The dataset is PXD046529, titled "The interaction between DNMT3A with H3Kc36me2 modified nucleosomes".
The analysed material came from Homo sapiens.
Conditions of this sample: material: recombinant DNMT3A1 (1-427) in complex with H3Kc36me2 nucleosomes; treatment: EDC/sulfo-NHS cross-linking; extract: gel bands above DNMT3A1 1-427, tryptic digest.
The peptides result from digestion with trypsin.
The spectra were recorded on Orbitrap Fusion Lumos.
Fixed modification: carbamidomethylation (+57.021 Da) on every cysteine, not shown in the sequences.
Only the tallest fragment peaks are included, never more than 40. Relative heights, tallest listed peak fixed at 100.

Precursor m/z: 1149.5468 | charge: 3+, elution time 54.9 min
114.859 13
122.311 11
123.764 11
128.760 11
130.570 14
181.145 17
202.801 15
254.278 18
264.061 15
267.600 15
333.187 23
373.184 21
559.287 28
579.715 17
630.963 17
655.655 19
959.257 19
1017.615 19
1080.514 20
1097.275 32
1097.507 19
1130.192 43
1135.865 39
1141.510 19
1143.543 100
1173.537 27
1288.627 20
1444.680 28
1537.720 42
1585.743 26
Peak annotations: 333.187 y3+ | 559.287 y5+ | 1537.720 y32++ | 373.184 b3+ | 1097.507 b10+ | 1080.514 b22++ | 1173.537 b24++ | 1444.680 b30++ | 1143.543 precursor-H2O+++
Best hit: RSEPQPEEGSPAGGQK(me3)GGAPAEGEGAAETLPEASR [30%]
Observed mass: 3445.619 Da